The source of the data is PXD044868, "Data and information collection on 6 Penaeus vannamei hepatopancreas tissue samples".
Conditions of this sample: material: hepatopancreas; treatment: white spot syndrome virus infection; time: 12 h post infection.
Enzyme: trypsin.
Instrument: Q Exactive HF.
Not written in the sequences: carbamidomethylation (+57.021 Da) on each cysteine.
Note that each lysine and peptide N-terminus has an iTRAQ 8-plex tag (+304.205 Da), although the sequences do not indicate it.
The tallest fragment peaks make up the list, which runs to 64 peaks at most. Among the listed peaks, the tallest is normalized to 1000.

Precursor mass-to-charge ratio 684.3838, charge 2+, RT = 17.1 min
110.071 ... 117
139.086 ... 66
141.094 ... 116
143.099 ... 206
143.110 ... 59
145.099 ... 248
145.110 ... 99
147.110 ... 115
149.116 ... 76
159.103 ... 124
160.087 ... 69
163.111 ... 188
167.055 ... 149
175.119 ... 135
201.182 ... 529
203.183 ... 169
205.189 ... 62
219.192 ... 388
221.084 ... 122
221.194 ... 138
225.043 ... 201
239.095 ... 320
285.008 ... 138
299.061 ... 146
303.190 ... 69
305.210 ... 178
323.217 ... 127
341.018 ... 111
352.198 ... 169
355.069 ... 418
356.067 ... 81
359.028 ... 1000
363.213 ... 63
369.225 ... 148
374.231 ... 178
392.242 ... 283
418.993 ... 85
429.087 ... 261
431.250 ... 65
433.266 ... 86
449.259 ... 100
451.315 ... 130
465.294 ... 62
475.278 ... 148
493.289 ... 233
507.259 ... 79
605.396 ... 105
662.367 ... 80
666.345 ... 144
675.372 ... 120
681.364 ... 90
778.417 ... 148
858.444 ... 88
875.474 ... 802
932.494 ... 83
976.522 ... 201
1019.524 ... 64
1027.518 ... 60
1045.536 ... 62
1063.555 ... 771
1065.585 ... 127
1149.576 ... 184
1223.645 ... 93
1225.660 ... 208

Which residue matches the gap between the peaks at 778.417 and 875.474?
The separation is 97.057, consistent with proline (P) at residue mass 97.053.

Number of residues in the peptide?
10 residues long.

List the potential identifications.
1. STPPPSQPPR (prob. 0.99)

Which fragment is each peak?
y1 175.119
intact tag 305.210
y3-NH3 352.198
y3 369.225
b1 392.242
a2 465.294
b2-H2O 475.278
b2 493.289
PPPSQ internal 507.259
precursor-H2O²⁺ 675.372
y6 681.364
y7 778.417
y8-NH3 858.444
y8 875.474
y9 976.522